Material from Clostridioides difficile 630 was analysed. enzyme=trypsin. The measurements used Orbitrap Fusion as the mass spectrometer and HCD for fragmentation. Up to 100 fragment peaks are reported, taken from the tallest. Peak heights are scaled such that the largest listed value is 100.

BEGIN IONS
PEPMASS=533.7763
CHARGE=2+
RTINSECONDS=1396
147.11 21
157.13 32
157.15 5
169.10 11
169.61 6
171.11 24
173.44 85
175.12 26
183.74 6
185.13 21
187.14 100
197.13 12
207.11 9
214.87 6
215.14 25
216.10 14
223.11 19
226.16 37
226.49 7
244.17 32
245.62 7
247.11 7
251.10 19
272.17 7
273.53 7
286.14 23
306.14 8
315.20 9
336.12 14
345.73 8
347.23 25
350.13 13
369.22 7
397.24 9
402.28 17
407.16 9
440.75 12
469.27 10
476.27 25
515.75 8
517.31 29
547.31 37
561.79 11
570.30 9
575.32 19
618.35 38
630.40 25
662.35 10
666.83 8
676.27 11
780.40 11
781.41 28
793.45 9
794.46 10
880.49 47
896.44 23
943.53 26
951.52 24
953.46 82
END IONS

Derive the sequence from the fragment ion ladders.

Precursor (2+) at m/z 533.7763: neutral mass 1065.538 Da.

We read the y series from the C-terminus, starting from water plus a proton (19.018):
y1 147.11: +128.09 = K
y3 347.23: +200.12 = a gap consistent with L/I + S, or T + V
y4 476.27: +129.04 = E
y5 547.31: +71.04 = A
y6 618.35: +71.04 = A
y7 781.41: +163.06 = Y
y8 896.44: +115.03 = D
y9 953.46: +57.02 = G
Remainder from the last y ion to MH+: 113.09 = L/I

b series, N-terminal residue first, counted from a proton (1.007):
b2 171.11: +170.10 = a gap consistent with A + V, or G + L/I
b3 286.14: +115.03 = D

These singly charged ions give only part of the sequence: LGDYAAE{200.12}K. L stands for leucine or isoleucine, which have the same mass.

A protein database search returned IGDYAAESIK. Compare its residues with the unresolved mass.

- SI: calculated 200.116, observed 200.12
Calculated mass 1065.534 Da; observed 1065.538 Da.

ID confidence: 99%
Peak assignments: y1 (147.11), y3 (347.23), y4 (476.27), y5 (547.31), y6 (618.35), y7 (781.41), y8 (896.44), y9 (953.46), b2 (171.11), b3 (286.14), int YAA (306.14), int GDY (336.12), int DYA (350.13), int GDYA (407.16)
Likely interfering peptide: LASYLDKVR [z=2] - y1 (175.12), b2 (185.13), y3 (402.28), y4 (517.31), y5 (630.40), y6 (793.45), y7 (880.49), y8 (951.52)